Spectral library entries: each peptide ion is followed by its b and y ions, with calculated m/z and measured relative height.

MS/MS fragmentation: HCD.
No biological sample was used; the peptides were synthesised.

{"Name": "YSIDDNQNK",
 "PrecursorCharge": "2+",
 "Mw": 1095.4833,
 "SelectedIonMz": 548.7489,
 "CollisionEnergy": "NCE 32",
 "peaks": [[147.113, 11, "y1"], [251.103, 38, "b2"], [261.156, 18, "y2"], [503.257, 27, "y4"], [618.284, 39, "y5"], [733.311, 100, "y6"], [846.395, 68, "y7"], [933.427, 66, "y8"]]}

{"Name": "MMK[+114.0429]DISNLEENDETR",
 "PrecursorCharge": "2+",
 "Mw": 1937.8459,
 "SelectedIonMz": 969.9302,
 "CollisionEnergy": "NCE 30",
 "peaks": [[175.119, 9, "y1"], [263.088, 4, "b2"], [276.167, 18, "y2"], [405.209, 19, "y3"], [505.226, 48, "b3"], [520.236, 7, "y4"], [620.253, 20, "b4"], [634.279, 19, "y5"], [733.337, 17, "b5"], [763.322, 31, "y6"], [820.369, 5, "b6"], [838.890, 25, "y13^2+"], [892.364, 51, "y7"], [904.410, 9, "y14^2+"], [934.412, 4, "b7"], [1005.448, 30, "y8"], [1047.496, 6, "b8"], [1119.491, 35, "y9"], [1176.539, 3, "b9"], [1206.523, 100, "y10"], [1319.607, 27, "y11"], [1434.634, 49, "y12"], [1676.772, 4, "y13"]]}

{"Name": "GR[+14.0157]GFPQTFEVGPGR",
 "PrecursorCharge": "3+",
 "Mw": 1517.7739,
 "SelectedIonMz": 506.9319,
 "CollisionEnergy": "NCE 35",
 "peaks": [[165.100, 8, "y3^2+"], [175.119, 14, "y1"], [193.611, 2, "y4^2+"], [265.148, 29, "b5^2+"], [285.167, 2, "b3"], [329.193, 26, "y3"], [379.701, 10, "b7^2+"], [386.215, 100, "y4"], [432.235, 60, "b4"], [485.283, 98, "y5"], [517.756, 2, "b9^2+"], [614.326, 83, "y6"], [657.347, 34, "b6"], [758.394, 24, "b7"], [761.394, 41, "y7"], [862.442, 27, "y8"], [905.463, 6, "b8"], [990.500, 2, "y9"], [1034.505, 12, "b9"]]}

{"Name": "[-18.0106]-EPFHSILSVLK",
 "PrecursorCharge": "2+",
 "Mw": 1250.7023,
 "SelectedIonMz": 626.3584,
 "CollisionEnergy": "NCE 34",
 "peaks": [[147.113, 100, "y1"], [209.092, 12, "b2"], [260.197, 91, "y2"], [347.171, 1, "b6^2+"], [359.265, 13, "y3"], [403.713, 3, "b7^2+"], [446.297, 30, "y4"], [447.229, 14, "b8^2+"], [448.782, 42, "y8^2+"], [493.219, 47, "b4"], [522.316, 12, "y9^2+"], [559.381, 20, "y5"], [580.251, 47, "b5"], [672.465, 17, "y6"], [693.336, 62, "b6"], [759.497, 65, "y7"], [806.420, 69, "b7"], [893.452, 40, "b8"], [896.556, 8, "y8"], [992.520, 16, "b9"], [1043.625, 8, "y9"], [1105.604, 16, "b10"]]}

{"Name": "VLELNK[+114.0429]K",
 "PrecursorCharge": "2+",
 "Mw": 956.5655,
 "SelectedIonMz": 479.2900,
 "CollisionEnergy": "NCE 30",
 "peaks": [[147.113, 17, "y1"], [213.160, 47, "b2"], [342.202, 14, "b3"], [389.251, 21, "y2"], [429.756, 10, "y6^2+"], [503.294, 33, "y3"], [616.378, 54, "y4"], [745.420, 100, "y5"], [858.504, 24, "y6"]]}

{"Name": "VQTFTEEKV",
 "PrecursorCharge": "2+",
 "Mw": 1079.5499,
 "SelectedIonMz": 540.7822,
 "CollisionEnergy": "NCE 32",
 "peaks": [[228.134, 66, "b2"], [246.181, 25, "y2"], [329.182, 10, "b3"], [375.224, 17, "y3"], [482.243, 26, "b8^2+"], [504.266, 12, "y4"], [605.314, 25, "y5"], [752.383, 20, "y6"], [853.430, 100, "y7"], [981.489, 12, "y8"]]}

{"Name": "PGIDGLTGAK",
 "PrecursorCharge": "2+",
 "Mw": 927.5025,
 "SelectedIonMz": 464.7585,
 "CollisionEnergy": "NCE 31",
 "peaks": [[147.113, 16, "y1"], [155.081, 57, "b2"], [218.150, 6, "y2"], [268.166, 10, "b3"], [275.171, 16, "y3"], [376.219, 21, "y4"], [383.193, 15, "b4"], [440.214, 3, "b5"], [489.303, 3, "y5"], [546.325, 34, "y6"], [553.298, 2, "b6"], [661.352, 52, "y7"], [711.367, 2, "b8"], [774.436, 28, "y8"], [831.457, 100, "y9"]]}

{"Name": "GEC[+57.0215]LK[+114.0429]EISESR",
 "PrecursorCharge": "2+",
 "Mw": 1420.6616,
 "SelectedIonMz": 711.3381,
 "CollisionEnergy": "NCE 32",
 "peaks": [[175.119, 9, "y1"], [187.071, 9, "b2"], [262.151, 32, "y2"], [347.102, 48, "b3"], [391.194, 11, "y3"], [460.186, 6, "b4"], [478.226, 61, "y4"], [481.749, 8, "y7^2+"], [538.291, 7, "y8^2+"], [591.310, 46, "y5"], [618.306, 21, "y9^2+"], [682.827, 7, "y10^2+"], [702.324, 20, "b5"], [720.352, 100, "y6"], [831.367, 6, "b6"], [944.451, 9, "b7"], [962.490, 85, "y7"], [1075.574, 36, "y8"], [1235.605, 14, "y9"]]}

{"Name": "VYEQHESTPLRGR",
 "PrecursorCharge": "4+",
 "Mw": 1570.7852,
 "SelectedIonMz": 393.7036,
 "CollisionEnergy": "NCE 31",
 "peaks": [[175.119, 14, "y1"], [232.140, 5, "y2"], [263.139, 3, "b2"], [299.693, 11, "y5^2+"], [329.153, 1, "b5^2+"], [350.217, 5, "y6^2+"], [351.525, 45, "y9^3+"], [393.733, 58, "y7^2+"], [437.225, 16, "y11^3+"], [458.254, 77, "y8^2+"], [491.580, 77, "y12^3+"], [526.783, 100, "y9^2+"], [590.813, 57, "y10^2+"], [598.378, 4, "y5"], [655.334, 34, "y11^2+"], [786.458, 4, "y7"], [915.501, 1, "y8"]]}

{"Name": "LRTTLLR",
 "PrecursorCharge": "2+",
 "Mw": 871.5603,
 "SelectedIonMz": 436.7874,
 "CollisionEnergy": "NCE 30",
 "peaks": [[175.119, 100, "y1"], [270.192, 12, "b2"], [288.203, 10, "y2"], [371.240, 1, "b3"], [380.245, 15, "y6^2+"], [401.287, 7, "y3"], [472.288, 9, "b4"], [502.335, 16, "y4"], [585.372, 65, "b5"], [603.382, 82, "y5"], [698.456, 55, "b6"]]}

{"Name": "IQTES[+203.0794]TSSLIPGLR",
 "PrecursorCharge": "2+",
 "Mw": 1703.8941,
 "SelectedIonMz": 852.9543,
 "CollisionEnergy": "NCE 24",
 "peaks": [[242.150, 32, "b2"], [343.198, 7, "b3"], [442.277, 100, "y4"], [472.240, 3, "b4"], [555.361, 18, "y5"], [668.445, 3, "y6"], [755.477, 6, "y7"], [842.509, 4, "y8"], [943.557, 3, "y9"], [1233.668, 3, "y10"], [1463.759, 6, "y12"]]}